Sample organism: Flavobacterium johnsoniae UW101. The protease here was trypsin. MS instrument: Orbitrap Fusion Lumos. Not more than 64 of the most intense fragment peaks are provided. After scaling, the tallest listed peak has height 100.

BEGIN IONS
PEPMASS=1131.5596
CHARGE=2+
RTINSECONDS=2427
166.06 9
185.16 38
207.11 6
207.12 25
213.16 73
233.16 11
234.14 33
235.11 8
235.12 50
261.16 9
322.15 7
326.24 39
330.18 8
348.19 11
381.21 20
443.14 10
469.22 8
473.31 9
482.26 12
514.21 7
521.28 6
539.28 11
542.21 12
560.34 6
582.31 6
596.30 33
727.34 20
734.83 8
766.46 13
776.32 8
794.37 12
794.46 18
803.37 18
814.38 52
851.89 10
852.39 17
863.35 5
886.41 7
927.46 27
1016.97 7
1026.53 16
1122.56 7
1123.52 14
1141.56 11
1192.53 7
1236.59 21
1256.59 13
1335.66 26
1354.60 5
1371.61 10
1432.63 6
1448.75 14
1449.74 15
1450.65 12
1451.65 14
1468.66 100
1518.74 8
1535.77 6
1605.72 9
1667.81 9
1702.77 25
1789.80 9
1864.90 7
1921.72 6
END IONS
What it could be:
- VILFSPHPDDDVISMGGTFSK (near certain, 99%)
Molecular formula: C102H156N24O32S
Calculated mass: 2261.1038 Da
Mass error: +0.4 ppm
Backbone bonds with an ion: 18 of 20
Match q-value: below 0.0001
Protein match: Glucosamine-6-phosphate deaminase (nagB, A5FB65)
Position in protein: 395-415
Organism: Flavobacterium johnsoniae
Annotated peaks: 234.14 y2, 381.21 y3, 482.26 y4, 539.28 y5, 596.30 y6, 727.34 y7, 814.38 y8, 927.46 y9, 1026.53 y10, 1141.56 y11, 1256.59 y12, 1371.61 y13, 1468.66 y14, 734.83 y14++, 1605.72 y15, 803.37 y15++, 1702.77 y16, 851.89 y16++, 1789.80 y17, 213.16 b2, 326.24 b3, 473.31 b4, 560.34 b5, 794.46 b7, 1236.59 b11, 1335.66 b12, 1448.75 b13, 1535.77 b14, 521.28 y5-H2O, 1450.65 y14-H2O, 794.37 y15-H2O++, 886.41 y17-H2O++, 1016.97 y19-NH3++, 185.16 a2, 766.46 a7, 1122.56 precursor-H2O++, 207.11 internal FS-CO, 207.12 internal PH-CO, 233.16 internal LF-CO, 235.11 internal FS, 235.12 internal PH, 261.16 internal LF, 322.15 internal SPH, 330.18 internal LFS-H2O, 348.19 internal LFS, 443.14 internal PDDD, 469.22 internal FSPH, 542.21 internal PDDDV, 852.39 y16++ isotope, 1449.74 b13 isotope, 1451.65 y14-H2O isotope